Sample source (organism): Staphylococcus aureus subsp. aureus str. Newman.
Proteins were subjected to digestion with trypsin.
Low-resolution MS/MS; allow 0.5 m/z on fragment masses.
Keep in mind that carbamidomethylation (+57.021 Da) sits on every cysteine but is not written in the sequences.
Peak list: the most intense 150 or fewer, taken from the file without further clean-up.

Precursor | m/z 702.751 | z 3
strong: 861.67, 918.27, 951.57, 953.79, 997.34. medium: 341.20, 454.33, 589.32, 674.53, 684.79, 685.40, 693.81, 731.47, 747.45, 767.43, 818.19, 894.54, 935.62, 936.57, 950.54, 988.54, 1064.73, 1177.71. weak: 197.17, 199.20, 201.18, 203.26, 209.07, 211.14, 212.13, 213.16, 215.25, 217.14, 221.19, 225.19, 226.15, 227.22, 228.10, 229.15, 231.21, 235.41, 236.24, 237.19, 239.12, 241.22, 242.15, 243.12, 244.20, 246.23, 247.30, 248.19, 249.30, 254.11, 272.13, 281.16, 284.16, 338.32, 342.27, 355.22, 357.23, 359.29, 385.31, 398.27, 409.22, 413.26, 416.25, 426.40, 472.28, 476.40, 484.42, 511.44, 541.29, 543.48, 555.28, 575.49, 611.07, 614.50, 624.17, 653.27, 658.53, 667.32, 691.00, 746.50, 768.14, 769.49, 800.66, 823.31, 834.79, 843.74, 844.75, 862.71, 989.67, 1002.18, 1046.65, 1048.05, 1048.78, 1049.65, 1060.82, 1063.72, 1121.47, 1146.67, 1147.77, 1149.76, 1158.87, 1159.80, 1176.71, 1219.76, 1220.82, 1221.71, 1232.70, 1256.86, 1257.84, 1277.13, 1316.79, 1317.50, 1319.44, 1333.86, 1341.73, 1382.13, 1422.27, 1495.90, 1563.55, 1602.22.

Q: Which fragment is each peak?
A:
769.49	y6
1220.82	y11
611.07	y11++
667.32	y12++ +L
767.43	y14++ +TV
818.19	y15++ +T
861.67	y16++ +S
918.27	y17++ +L
953.79	y18++ +A
997.34	y19++ +S
272.13	b3 +ISA
472.28	b5 +LS
674.53	b7 +TT
589.32	y5-NH3
658.53	y12-H2O++
254.11	b3-H2O
454.33	b5-H2O
555.28	b6-H2O
357.23	a4
988.54	y19-NH3++ or y19-H2O++
1221.71	y11 isotope

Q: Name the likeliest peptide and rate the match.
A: ISALSTTVLAPLGIYSDK[Label:13C(6)15N(2)]IK[Label:13C(6)15N(2)] [confident]

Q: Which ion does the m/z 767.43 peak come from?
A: Ion y14++ is the peak at m/z 767.43: the last 14 residues (TVLAPLGIYSDKIK), charge 2+.